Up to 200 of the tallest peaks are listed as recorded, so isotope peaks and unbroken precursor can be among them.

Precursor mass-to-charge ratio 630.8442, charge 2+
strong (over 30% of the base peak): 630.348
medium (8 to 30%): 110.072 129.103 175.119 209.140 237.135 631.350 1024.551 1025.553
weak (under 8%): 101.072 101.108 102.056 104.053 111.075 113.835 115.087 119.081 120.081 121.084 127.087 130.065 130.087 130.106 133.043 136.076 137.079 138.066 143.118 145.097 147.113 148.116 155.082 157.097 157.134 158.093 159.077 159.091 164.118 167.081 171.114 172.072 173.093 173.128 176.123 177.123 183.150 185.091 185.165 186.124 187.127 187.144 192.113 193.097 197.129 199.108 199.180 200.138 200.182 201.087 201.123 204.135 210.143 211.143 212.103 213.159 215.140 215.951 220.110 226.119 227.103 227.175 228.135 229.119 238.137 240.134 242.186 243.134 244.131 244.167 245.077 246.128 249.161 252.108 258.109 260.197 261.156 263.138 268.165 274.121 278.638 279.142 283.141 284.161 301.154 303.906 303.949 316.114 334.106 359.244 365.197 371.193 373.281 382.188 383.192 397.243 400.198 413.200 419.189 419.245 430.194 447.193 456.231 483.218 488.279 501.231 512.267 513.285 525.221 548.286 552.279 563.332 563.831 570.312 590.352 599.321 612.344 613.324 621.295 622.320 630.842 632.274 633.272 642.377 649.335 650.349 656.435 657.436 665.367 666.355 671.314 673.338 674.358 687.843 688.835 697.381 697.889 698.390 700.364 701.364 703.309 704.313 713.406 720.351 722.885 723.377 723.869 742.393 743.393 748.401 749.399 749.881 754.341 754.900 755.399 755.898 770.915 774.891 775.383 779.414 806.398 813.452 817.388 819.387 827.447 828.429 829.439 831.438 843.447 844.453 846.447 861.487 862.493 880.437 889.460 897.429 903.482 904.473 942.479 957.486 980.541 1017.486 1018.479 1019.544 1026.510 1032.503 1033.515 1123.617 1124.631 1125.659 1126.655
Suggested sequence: HVYLVTELMR
Estimated probability: 99%
Mods: none
Elemental formula: C57H93N15O15S
Monoisotopic mass: 1259.6696 Da
Precursor mass error: +3.3 ppm
Explained intensity: 36%
Cleavages seen: 8 of 9
Organism: Mus musculus
Precursor neutral mass: 1259.674 Da
Residues whose order the peaks leave open: L8-M9
Explained peaks: 102.056 is immonium E, 104.053 is immonium M, 110.072 is immonium H, 111.075 is immonium H isotope, 136.076 is immonium Y, 137.079 is immonium Y isotope, 158.093 is y1-NH3, 173.128 is int VT-CO, 175.119 is y1, 176.123 is y1 isotope, 185.165 is int LV-CO, 201.123 is int VT, 209.140 is a2, 210.143 is a2 isotope, 213.159 is int LV, 215.140 is int EL-CO, 237.135 is b2, 238.137 is b2 isotope, 243.134 is int EL, 263.138 is int VY, 382.188 is b3-H2O, 383.192 is b3-H2O isotope, 400.198 is b3, 419.245 is y3, 513.285 is b4, 548.286 is y4, 630.842 is parent 2+, 649.335 is y5, 713.406 is b6, 748.401 is y6, 749.399 is y6 isotope, 861.487 is y7, 862.493 is y7 isotope, 1024.551 is y8, 1025.553 is y8 isotope, 1123.617 is y9

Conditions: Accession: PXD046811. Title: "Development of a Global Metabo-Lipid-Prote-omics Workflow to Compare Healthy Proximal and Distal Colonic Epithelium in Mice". Sample: Mus musculus. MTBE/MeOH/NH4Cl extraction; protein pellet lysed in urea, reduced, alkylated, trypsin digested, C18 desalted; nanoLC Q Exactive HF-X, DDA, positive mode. Conditions of this sample: genotype: wild type; health: healthy. The peptides come from proteins digested with trypsin. Mass spectrometer: Q Exactive HF-X. Fragmentation method: HCD.